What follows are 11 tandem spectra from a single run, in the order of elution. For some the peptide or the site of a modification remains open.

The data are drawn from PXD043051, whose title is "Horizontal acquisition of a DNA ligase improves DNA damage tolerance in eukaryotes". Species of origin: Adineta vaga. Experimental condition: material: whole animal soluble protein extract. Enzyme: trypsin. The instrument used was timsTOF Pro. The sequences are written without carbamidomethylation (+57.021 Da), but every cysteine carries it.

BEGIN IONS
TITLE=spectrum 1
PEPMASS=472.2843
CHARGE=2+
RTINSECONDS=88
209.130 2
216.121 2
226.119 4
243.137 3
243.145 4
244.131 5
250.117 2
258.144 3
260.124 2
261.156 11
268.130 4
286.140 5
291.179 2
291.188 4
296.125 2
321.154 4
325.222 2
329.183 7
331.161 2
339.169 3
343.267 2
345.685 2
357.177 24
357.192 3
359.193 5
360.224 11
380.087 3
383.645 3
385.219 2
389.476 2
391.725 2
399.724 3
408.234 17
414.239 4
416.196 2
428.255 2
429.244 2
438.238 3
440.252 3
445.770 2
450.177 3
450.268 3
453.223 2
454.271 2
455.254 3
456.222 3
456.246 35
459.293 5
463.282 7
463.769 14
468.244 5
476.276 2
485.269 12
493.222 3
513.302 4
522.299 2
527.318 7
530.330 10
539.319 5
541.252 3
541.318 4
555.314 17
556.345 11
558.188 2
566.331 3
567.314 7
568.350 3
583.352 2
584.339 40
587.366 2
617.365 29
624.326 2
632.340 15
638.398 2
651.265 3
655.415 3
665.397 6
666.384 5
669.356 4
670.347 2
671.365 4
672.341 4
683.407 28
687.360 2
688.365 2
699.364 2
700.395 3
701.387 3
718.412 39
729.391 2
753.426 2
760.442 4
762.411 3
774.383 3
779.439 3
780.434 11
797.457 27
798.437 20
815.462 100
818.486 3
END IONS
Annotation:
b5	584.34
b6	683.41
b7	797.46
b3	357.18
p-NH3²⁺	463.77
b4	485.27
y3	360.22
y2	261.16
a5	556.35
b7-NH3	780.43
p-H2O²⁺	463.28
b5-NH3	567.31
a3	329.18
b6-H2O	665.40
y2-NH3	244.13
y4	459.29
b6-NH3	666.38
b4-NH3	468.24
y2-H2O	243.15
b5-H2O	566.33
a6	655.42
b7-H2O	779.44
b2	243.14
b3-H2O	339.17
Ranked matches:
1) EINKVVNK [80%]
2) none of these [20%]

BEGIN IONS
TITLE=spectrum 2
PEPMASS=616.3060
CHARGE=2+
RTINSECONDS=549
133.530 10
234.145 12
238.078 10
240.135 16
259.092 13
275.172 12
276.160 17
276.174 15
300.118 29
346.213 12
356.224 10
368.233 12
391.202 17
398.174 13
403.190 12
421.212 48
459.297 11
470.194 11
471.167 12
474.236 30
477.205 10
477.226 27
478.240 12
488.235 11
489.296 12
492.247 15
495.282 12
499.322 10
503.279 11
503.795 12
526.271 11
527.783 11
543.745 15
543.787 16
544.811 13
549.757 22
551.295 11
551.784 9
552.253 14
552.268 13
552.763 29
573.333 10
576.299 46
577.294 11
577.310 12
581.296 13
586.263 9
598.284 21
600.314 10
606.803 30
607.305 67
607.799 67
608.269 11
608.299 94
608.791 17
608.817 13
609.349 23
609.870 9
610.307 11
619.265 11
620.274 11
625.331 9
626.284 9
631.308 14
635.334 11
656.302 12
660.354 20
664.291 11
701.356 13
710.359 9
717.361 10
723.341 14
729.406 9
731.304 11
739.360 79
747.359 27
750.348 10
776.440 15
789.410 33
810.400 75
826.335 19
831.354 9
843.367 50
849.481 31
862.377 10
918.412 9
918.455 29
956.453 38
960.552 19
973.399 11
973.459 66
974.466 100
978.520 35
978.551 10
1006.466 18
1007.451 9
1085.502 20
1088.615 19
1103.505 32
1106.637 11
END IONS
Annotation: no ion series assigned
Ranked matches: no reliable match

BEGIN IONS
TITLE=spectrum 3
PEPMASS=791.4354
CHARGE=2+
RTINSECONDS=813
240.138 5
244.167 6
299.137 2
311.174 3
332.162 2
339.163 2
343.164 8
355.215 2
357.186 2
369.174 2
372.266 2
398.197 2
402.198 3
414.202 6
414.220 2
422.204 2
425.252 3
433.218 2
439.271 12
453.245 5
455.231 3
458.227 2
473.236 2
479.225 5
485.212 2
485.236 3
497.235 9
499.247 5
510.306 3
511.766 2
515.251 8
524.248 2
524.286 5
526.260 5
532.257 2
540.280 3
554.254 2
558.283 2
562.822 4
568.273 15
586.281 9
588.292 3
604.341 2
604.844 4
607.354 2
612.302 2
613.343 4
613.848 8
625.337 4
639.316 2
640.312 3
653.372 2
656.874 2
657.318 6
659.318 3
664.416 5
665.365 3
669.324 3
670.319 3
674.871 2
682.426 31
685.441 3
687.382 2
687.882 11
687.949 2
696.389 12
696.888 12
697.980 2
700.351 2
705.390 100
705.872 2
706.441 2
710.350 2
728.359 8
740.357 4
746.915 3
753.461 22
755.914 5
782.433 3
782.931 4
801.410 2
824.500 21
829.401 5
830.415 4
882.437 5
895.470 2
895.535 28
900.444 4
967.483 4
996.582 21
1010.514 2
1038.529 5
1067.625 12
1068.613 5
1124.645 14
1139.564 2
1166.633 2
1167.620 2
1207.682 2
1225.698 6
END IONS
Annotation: no ion series assigned
Ranked matches: no peptide assigned

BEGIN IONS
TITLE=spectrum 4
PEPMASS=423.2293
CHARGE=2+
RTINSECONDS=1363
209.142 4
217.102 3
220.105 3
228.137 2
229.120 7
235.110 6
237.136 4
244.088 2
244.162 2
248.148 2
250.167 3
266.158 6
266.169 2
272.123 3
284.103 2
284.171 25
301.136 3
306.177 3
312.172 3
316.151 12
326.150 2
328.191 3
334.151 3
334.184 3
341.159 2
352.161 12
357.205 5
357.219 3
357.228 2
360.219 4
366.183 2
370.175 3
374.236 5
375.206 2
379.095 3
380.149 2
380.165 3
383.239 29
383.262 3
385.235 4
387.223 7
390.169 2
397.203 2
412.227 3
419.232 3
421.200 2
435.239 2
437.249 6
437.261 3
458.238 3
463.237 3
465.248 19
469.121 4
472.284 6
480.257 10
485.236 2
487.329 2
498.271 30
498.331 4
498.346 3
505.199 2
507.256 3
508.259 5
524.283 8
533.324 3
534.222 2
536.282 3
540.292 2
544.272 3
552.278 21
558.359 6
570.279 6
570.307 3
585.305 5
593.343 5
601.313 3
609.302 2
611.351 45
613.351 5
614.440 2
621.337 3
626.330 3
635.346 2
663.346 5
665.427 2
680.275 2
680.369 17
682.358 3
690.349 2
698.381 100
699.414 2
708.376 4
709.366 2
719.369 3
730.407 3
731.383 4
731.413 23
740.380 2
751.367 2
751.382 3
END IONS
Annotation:
y6	698.38
y5	611.35
y4	498.27
y3	383.24
y2	284.17
y6-H2O	680.37
SID internal	316.15
DVH internal	352.16
y4-H2O	480.26
y2-H2O	266.16
b2	235.11
y5-H2O	593.34
VH internal	237.14
y5²⁺	306.18
b5-H2O	544.27
Ranked matches:
1) FSIDVHK [80%]
2) none of these [20%]

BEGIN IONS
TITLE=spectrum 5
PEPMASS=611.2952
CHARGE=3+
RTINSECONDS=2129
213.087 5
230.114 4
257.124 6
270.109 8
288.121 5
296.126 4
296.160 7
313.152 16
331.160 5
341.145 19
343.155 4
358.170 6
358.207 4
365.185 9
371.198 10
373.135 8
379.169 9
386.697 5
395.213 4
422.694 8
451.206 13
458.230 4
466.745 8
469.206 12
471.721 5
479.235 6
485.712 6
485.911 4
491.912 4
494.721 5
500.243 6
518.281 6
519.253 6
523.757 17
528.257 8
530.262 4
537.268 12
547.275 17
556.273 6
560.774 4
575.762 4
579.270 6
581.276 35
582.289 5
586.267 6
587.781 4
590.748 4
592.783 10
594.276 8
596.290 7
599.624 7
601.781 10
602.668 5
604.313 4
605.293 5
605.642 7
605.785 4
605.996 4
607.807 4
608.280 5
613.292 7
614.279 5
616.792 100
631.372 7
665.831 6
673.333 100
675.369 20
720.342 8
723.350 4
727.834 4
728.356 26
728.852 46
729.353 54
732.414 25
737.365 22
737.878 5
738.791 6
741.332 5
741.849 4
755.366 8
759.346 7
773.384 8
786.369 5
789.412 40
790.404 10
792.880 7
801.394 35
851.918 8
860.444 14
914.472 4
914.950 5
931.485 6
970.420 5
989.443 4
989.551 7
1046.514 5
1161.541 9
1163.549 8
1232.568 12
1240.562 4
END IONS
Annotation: no ion series assigned
Ranked matches: no reliable match

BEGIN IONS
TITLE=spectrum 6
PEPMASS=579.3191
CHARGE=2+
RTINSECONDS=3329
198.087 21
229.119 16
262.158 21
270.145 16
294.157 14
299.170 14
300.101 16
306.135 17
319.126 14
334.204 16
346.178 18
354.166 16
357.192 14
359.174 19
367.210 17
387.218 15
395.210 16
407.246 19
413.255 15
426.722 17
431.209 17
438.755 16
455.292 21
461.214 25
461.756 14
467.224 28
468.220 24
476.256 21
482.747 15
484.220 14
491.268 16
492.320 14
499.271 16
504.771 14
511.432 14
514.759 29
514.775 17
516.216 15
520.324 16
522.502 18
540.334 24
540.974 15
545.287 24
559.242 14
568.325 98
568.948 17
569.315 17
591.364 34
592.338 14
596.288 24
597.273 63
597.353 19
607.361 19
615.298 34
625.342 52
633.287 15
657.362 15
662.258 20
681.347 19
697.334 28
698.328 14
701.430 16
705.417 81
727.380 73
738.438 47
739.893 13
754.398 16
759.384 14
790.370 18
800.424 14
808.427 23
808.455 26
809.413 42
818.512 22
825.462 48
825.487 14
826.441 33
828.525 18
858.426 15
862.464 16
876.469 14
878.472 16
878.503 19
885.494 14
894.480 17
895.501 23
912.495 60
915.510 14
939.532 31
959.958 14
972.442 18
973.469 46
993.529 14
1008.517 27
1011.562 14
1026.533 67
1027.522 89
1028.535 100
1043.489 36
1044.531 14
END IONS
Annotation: no ion series assigned
Ranked matches: unidentified

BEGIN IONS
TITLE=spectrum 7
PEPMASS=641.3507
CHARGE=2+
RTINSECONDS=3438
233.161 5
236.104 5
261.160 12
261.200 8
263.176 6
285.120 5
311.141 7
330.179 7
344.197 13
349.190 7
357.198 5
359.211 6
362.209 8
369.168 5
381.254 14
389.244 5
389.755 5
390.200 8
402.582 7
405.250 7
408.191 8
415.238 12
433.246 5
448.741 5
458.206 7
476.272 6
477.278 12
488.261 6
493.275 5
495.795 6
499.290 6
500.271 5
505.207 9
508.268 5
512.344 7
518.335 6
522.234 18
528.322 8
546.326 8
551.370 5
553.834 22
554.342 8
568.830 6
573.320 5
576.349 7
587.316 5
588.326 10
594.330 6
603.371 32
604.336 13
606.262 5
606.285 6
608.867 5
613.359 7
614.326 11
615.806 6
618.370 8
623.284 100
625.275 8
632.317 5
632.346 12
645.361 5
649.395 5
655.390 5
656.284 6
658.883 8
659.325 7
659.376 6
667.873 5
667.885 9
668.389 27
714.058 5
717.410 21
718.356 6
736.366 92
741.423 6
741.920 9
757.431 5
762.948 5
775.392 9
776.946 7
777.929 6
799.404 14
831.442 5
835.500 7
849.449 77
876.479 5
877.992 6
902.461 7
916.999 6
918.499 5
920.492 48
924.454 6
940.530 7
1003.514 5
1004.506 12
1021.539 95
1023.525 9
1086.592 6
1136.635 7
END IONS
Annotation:
y5	623.28
y9	1021.54
y6	736.37
y7	849.45
y8	920.49
y4	522.23
b3-H2O	344.20
b2	261.16
p-H2O²⁺	632.35
y9-NH3	1004.51
b4-H2O	415.24
y4-NH3	505.21
b5-H2O	528.32
y3	408.19
b3	362.21
b5	546.33
a4	405.25
y6-H2O	718.36
a5	518.34
y5-NH3	606.26
y7-H2O	831.44
y9-H2O	1003.51
b4	433.25
Ranked matches:
1) FLTALLTNCTK [98%]
Cleavages seen: 7 of 10

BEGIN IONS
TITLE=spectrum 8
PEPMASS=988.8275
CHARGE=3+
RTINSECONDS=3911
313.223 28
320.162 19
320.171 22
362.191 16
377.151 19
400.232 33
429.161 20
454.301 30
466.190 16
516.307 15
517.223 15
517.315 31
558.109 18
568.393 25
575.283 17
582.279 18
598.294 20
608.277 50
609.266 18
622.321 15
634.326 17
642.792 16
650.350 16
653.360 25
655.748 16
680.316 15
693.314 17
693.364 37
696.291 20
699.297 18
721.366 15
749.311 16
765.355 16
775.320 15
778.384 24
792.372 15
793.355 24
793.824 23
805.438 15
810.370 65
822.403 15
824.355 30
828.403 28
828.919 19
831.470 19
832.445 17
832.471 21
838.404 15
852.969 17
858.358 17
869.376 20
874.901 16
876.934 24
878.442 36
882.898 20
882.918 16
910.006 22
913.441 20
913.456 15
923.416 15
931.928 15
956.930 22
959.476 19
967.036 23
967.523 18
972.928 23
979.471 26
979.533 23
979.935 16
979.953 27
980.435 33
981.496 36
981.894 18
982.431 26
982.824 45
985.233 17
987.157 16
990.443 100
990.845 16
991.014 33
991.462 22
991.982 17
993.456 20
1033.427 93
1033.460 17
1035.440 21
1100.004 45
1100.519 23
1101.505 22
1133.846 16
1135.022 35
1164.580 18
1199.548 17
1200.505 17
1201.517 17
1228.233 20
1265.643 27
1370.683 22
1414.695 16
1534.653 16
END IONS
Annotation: no ion series assigned
Ranked matches: no peptide assigned

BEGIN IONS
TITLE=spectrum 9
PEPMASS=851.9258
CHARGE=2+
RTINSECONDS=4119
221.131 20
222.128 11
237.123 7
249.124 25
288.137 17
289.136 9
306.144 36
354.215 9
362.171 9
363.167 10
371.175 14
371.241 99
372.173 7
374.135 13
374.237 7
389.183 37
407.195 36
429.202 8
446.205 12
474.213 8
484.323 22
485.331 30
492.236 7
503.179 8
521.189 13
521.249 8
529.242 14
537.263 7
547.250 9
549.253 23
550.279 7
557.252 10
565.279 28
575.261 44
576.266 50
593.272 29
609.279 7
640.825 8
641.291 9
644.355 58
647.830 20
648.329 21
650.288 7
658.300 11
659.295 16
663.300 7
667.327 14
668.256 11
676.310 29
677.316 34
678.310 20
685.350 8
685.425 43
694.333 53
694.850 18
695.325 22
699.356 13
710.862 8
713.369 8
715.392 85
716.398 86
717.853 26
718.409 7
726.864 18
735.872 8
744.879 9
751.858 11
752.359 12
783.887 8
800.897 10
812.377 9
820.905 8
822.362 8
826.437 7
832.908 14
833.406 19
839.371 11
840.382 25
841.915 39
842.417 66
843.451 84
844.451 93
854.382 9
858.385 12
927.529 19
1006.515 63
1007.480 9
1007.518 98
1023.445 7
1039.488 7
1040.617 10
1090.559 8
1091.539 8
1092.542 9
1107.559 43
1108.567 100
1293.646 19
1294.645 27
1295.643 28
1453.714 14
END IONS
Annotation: no ion series assigned
Ranked matches: no confident match
Part of the spectrum fits: TFGTWTYQACIPVR (2+), giving b2 249.12, b3 306.14, y3 371.24, b4 407.20, y4 484.32, b5 593.27, y5 644.36, y6 715.39, y7 843.45, y8 1006.52, y9 1107.56, y10 1293.65

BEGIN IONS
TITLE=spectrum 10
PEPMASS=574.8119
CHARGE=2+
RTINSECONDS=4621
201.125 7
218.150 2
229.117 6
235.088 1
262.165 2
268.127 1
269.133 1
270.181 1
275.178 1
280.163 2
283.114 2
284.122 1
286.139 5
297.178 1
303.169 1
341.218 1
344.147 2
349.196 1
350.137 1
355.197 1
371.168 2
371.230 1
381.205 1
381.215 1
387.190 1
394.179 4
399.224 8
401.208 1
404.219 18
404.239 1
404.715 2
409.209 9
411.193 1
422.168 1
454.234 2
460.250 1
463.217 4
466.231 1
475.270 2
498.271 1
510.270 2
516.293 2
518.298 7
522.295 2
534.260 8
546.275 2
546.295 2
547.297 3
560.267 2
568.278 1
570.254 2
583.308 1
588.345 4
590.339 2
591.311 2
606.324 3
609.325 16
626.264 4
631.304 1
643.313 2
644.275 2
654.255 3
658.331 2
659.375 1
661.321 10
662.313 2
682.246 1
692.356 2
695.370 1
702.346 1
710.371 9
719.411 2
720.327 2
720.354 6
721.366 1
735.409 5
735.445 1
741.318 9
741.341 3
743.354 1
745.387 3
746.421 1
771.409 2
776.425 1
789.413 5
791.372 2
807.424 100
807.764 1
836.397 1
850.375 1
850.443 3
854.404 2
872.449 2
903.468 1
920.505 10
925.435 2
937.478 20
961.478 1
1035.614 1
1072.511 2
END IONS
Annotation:
y7	807.42
y7²⁺	404.22
y5	609.33
y8	920.51
PTSLFD internal	661.32
y3	409.21
y6	710.37
IPTS internal	399.22
a2	201.13
b2	229.12
y7-H2O	789.41
PTS internal	286.14
SLFD internal	463.22
y4	522.30
y5-H2O	591.31
PTSLF internal	546.30
y6-H2O	692.36
PTS-H2O internal	268.13
y8-NH3	903.47
Ranked matches:
1) DLIPTSLFDK [95%]
Cleavages seen: 6 of 9

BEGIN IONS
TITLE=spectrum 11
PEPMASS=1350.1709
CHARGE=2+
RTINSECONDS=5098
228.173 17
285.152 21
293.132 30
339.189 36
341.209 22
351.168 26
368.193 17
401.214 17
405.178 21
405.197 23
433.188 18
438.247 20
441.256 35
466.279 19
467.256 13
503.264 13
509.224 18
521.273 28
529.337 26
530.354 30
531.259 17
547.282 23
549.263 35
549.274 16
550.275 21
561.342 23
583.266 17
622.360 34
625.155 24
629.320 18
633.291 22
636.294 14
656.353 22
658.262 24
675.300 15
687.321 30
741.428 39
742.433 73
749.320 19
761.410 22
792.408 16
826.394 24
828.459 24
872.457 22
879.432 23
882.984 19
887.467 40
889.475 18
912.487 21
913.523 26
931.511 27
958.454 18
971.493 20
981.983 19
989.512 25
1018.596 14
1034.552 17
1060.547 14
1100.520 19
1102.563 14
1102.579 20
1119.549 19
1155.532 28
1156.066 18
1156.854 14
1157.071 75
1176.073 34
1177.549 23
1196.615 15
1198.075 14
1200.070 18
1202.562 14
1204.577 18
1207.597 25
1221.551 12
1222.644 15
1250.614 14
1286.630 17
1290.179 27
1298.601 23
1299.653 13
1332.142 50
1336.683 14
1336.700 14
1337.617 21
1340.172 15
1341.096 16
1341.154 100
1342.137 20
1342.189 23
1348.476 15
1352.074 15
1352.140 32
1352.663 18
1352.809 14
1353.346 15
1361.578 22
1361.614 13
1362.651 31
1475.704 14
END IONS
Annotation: no ion series assigned
Ranked matches: no confident match